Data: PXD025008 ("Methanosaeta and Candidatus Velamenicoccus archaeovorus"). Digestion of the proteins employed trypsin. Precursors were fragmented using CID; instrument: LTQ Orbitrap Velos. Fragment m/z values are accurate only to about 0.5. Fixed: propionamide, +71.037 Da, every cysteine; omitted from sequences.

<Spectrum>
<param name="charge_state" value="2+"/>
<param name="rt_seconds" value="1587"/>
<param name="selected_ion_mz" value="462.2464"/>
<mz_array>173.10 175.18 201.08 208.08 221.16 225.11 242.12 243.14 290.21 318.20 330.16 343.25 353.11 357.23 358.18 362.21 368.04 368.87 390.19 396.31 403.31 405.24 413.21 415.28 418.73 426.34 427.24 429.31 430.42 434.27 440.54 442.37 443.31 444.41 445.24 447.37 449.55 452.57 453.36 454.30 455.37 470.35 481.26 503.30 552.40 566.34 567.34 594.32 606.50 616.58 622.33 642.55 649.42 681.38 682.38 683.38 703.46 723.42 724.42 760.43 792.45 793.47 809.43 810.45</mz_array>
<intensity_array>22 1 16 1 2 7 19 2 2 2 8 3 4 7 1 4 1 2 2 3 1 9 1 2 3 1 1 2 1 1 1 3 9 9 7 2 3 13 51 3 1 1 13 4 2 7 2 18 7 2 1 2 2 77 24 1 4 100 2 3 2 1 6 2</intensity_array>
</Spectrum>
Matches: {"SIEIYNGK": "98%"}
Theoretical neutral mass: 922.4760 Da | Intensity explained: 48% | Residues whose order the peaks leave open: N6-K8
What each peak is:
a2 173.10
b2 201.08
y3 318.20
b3 330.16
y6++ 362.21
y7++ 418.73
b4 443.31
precursor-H2O++ 453.36
y4 481.26
y5 594.32
y6 723.42
y6 isotope 724.42
b7-NH3 760.43